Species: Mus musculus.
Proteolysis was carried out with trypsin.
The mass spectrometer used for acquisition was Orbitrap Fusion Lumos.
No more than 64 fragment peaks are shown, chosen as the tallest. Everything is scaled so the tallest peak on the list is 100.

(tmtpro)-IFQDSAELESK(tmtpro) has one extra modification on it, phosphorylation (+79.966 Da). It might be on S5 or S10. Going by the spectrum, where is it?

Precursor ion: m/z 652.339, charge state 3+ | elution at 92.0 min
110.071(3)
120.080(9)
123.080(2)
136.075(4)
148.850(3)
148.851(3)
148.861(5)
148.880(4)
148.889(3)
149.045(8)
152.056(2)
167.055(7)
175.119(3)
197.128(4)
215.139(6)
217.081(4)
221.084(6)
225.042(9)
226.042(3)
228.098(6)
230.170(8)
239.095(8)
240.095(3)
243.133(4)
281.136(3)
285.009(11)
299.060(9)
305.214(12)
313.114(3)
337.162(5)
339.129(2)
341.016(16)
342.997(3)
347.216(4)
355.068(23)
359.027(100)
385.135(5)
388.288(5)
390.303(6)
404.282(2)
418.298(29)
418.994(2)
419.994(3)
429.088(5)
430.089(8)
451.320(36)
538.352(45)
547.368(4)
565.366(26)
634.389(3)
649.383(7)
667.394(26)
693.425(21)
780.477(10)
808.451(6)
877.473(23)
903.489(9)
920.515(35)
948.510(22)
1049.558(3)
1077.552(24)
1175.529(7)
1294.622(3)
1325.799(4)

It is on S5, making the peptide (tmtpro)-IFQDS(ph)AELESK(tmtpro). S5 accounts for y2 at 538.352, y3 at 667.394 and y4 at 780.477, which S10 cannot do.

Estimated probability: 99%
Annotation: {"120.080": "immonium F", "215.139": "internal EL-CO", "217.081": "internal ES", "243.133": "internal EL", "305.214": "cleaved tag", "390.303": "a1", "418.298": "b1", "451.320": "y1", "538.352": "y2", "565.366": "b2", "649.383": "y3-H2O", "667.394": "y3", "693.425": "b3", "780.477": "y4", "808.451": "b4", "877.473": "b5-H3PO4", "948.510": "b6-H3PO4", "1077.552": "b7-H3PO4", "1175.529": "b7"}